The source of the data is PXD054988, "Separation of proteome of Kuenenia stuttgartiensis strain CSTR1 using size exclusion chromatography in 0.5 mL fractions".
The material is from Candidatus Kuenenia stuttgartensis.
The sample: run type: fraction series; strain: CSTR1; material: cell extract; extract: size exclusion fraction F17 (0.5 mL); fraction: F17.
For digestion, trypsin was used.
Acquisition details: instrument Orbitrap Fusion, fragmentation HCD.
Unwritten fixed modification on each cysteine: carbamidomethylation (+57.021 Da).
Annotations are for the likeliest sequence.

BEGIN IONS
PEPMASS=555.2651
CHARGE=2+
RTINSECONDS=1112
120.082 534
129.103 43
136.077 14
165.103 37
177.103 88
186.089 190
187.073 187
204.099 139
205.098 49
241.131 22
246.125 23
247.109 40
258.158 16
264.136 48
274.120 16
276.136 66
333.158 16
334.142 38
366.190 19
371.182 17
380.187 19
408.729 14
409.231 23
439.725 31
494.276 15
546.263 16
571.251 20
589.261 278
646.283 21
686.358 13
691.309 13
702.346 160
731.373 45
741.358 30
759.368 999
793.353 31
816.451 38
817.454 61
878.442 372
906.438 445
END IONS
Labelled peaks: 120.082 (Imm-F); 177.103 (int GF-CO); 186.089 (y2-H2O); 187.073 (y2-NH3); 204.099 (y2); 205.098 (int GF); 241.131 (b2-NH3); 258.158 (b2); 276.136 (int FQ); 333.158 (y3-H2O); 334.142 (y3-NH3); 371.182 (b7-H2O 2+); 380.187 (b7 2+); 546.263 (prec-H2O 2+); 571.251 (b5-H2O); 589.261 (b5); 702.346 (b6); 731.373 (a7); 741.358 (b7-H2O); 759.368 (b7); 878.442 (a8); 906.438 (b8)
Peptide matches:
  TRESDLGFQG 99%
Elemental formula: C46H72N14O18
Calculated monoisotopic mass: 1108.5149 Da
Explained intensity: 88%
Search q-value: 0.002
Protein: Dissimilatory sulfite reductase (Desulfoviridin), alpha and beta subunits (asrC, Q1Q5M8)
Residues: 153-162
Species: Kuenenia stuttgartiensis
Peptide ends: one end was not made by the enzyme